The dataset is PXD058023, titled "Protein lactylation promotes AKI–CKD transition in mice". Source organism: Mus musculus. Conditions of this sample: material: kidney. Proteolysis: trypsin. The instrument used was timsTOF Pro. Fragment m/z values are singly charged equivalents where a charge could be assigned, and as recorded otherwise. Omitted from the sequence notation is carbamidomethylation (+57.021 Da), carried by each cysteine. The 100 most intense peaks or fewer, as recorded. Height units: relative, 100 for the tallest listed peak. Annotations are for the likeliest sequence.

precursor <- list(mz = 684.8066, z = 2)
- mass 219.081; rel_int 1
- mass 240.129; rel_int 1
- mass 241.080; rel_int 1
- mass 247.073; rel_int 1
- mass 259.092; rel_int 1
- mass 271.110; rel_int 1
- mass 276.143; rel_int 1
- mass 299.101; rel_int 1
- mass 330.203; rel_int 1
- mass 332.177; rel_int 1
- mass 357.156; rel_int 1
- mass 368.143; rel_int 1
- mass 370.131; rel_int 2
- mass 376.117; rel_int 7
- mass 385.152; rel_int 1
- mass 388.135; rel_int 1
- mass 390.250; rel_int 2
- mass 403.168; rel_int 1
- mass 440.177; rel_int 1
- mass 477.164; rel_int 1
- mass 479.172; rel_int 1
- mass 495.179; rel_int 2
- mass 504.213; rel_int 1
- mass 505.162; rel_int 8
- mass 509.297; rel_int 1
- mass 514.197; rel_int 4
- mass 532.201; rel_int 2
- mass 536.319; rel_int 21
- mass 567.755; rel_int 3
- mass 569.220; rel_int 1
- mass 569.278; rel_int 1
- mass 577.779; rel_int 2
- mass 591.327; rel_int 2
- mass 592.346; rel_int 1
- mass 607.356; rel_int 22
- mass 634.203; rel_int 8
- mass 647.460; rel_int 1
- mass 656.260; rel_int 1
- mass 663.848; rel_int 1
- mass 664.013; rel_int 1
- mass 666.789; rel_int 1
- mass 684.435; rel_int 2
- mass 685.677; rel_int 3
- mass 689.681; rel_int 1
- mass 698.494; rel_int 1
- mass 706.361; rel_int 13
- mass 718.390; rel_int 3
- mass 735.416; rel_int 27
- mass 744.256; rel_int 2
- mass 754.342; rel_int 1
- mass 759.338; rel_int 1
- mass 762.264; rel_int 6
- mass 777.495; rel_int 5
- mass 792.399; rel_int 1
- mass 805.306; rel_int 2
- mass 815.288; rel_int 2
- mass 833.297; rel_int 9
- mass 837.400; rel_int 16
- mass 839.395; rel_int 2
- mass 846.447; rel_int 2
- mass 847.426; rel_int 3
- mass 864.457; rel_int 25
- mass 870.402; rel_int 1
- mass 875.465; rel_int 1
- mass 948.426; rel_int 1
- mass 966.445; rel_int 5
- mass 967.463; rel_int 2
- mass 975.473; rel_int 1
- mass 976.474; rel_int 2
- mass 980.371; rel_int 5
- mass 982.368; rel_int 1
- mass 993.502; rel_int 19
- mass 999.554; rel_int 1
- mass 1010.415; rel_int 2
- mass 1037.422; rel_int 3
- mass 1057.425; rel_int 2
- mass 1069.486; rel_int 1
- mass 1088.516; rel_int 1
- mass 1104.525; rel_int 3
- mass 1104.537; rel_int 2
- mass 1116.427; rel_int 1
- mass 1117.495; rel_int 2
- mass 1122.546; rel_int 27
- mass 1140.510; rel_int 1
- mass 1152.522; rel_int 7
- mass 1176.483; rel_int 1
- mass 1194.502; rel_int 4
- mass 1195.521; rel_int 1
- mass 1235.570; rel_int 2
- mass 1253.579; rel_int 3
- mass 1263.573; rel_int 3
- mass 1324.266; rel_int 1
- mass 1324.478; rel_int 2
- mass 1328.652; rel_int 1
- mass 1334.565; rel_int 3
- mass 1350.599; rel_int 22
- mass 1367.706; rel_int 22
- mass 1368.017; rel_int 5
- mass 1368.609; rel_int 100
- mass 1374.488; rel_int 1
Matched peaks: a2+ (219.081); b2+ (247.073); internal EE (259.092); b3+ (376.117); internal EEE (388.135); a4+ (477.164); b4+ (505.162); y3+ (536.319); y4+ (607.356); b5+ (634.203); y5-NH3+ (718.390); y5+ (735.416); b6-H2O+ (744.256); b6+ (762.264); a7+ (805.306); b7-H2O+ (815.288); b7+ (833.297); y6-H2O+ (846.447); y6-NH3+ (847.426); y6+ (864.457); y7-NH3+ (976.474); b8+ (980.371); y7+ (993.502); y8-H2O+ (1104.537); y8+ (1122.546); b9-H2O+ (1176.483); b9+ (1194.502); y9-H2O+ (1235.570); y9+ (1253.579); p+ (1368.609)
Peptide: DMEEEQAFK(hib)R
ID confidence: high
Could also be: none found
Molecular formula: C57H89N15O22S
Monoisotopic mass: 1367.6027 Da
Mass error: -3.0 ppm
Share of listed intensity explained: 63%
Bonds covered: 9 of 9
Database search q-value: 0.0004
Organism: Mus musculus
Precursor neutral mass: 1367.599 Da
Specificity: one end was not made by the enzyme
Residues whose order the peaks leave open: none